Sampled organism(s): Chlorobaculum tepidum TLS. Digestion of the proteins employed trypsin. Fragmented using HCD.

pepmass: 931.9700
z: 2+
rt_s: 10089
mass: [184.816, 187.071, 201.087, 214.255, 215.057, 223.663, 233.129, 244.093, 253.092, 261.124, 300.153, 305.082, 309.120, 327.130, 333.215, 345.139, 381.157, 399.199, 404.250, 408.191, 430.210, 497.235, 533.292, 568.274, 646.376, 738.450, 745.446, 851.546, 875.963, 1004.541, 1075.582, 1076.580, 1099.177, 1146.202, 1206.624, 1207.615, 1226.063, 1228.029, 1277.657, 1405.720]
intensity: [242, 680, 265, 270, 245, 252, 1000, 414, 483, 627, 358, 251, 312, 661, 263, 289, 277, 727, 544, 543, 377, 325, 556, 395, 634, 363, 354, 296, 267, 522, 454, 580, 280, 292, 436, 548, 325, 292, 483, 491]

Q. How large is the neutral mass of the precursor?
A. It comes to 1861.925 Da, via (m/z − 1.00728) × 2.

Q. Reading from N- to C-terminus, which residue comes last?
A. The residue is lysine (K).

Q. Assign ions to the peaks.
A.
* 333.215 = y3 +SVK
* 404.250 = y4 +A
* 533.292 = y5 +E
* 646.376 = y6 +I
* 745.446 = y7 +V
* 1004.541 = y9 +MQ
* 1075.582 = y10 +A
* 1206.624 = y11 +M
* 1277.657 = y12 +A
* 1405.720 = y14 +GA
* 300.153 = b3 +LGE
* 497.235 = b6-H2O
* 568.274 = b7-H2O
* 244.093 = internal-GEG
* 345.139 = internal-GEGT
* 430.210 = internal-AMQV
* 1076.580 = y10 M+1

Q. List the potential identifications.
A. LGEGTGAAMAMQVIEASVK - 99%

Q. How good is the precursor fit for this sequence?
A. Taking 931.9712 as the calculated m/z, the error equals -1.2 ppm.